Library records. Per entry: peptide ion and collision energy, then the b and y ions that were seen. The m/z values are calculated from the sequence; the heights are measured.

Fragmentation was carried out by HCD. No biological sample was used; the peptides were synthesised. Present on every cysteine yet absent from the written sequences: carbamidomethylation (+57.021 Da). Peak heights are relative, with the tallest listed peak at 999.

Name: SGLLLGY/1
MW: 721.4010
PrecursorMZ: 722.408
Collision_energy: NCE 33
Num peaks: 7
182.081 80 y1
239.103 80 y2
258.145 999 b3
352.187 80 y3
371.229 500 b4
484.313 80 b5
541.334 10 b6

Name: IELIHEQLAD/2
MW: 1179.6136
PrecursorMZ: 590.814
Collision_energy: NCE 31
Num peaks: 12
243.134 999 b2
356.218 190 b3
368.205 120 b6^2
432.235 20 b7^2
469.302 30 b4
606.361 340 b5
712.326 120 y6
735.404 519 b6
825.410 60 y7
863.462 200 b7
938.494 210 y8
1067.537 110 y9

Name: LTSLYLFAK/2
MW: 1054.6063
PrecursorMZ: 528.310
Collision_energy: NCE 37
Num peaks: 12
147.113 320 y1
215.139 470 b2
218.150 539 y2
302.171 130 b3
365.218 999 y3
415.255 10 b4
478.302 509 y4
578.318 50 b5
641.366 480 y5
754.450 140 y6
841.482 430 y7
942.529 190 y8

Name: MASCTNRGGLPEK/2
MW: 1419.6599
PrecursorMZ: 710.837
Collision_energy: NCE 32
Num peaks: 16
147.113 290 y1
203.085 180 b2
276.155 100 y2
290.117 60 b3
373.208 919 y3
600.335 80 y6
609.798 350 y11^2
645.317 180 y12^2
821.339 70 b7
870.479 70 y8
935.382 100 b9
971.527 90 y9
1048.466 999 b10
1131.557 120 y10
1218.590 210 y11
1274.562 280 b12

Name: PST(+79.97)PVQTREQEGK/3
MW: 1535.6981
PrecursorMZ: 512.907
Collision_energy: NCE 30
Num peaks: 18
147.113 40 y1
185.092 60 b2
204.134 150 y2
333.177 20 y3
366.106 180 b3
424.217 20 y7^2
461.235 20 y4
488.246 90 y8^2
537.781 110 y9^2
586.307 999 y10^2
590.278 10 y5
602.772 20 b10^2
667.293 50 b11^2
695.804 20 b12^2
720.330 100 y12^2
847.427 30 y7
975.485 50 y8
1074.554 10 y9

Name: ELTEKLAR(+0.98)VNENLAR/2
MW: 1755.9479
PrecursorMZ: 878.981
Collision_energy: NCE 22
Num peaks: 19
175.119 220 y1
246.156 100 y2
473.224 190 b4
473.283 260 y4
601.319 300 b5
602.326 230 y5
642.873 440 y11^2
707.394 240 y12^2
714.403 829 b6
716.369 779 y6
757.918 370 y13^2
785.440 569 b7
814.460 340 y14^2
815.437 949 y7
942.525 290 b8
972.522 569 y8
1041.594 250 b9
1043.559 999 y9
1156.643 679 y10

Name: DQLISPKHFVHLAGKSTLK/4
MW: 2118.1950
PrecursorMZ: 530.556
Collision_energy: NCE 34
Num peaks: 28
147.113 607 y1
244.093 999 b2
260.197 139 y2
352.719 25 y7^2
357.177 164 b3
361.245 51 y3
409.261 114 y8^2
446.594 76 y12^3
448.277 114 y4
477.790 253 y9^2
489.293 76 y13^3
521.644 430 y14^3
527.324 76 y10^2
550.654 784 y15^3
588.349 303 y16^3
600.859 164 y11^2
626.044 417 y17^3
633.393 215 y6
669.388 379 y12^2
704.430 468 y7
708.393 89 b12^2
733.436 139 y13^2
781.962 316 y14^2
817.514 240 y8
825.478 316 y15^2
882.020 51 y16^2
954.573 114 y9
1053.641 51 y10

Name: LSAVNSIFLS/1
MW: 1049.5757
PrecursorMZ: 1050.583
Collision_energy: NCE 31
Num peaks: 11
201.123 418 b2
219.134 134 y2
272.160 611 b3
366.202 119 y3
371.229 865 b4
485.272 656 b5
572.304 999 b6
680.361 75 y6
685.388 298 b7
832.456 432 b8
945.540 149 b9

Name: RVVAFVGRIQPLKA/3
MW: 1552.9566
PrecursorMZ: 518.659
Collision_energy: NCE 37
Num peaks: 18
218.150 180 y2
256.177 20 b2
355.245 50 b3
426.282 170 b4
428.287 50 y4
443.275 150 b8^2
499.817 110 b9^2
563.846 999 b10^2
564.848 80 y10^2
573.351 230 b5
612.372 150 b11^2
668.914 470 b12^2
669.429 360 y6
672.419 20 b6
729.441 10 b7
732.962 40 b13^2
882.552 20 y8
981.620 30 y9

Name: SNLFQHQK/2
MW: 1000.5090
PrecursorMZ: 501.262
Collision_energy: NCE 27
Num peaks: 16
147.113 140 y1
202.082 999 b2
275.171 220 y2
315.166 300 b3
344.182 30 y5^2
400.724 360 y6^2
412.230 330 y3
457.746 190 y7^2
462.235 60 b4
540.289 250 y4
590.293 30 b5
687.357 899 y5
727.352 110 b6
800.441 549 y6
855.411 90 b7
914.484 10 y7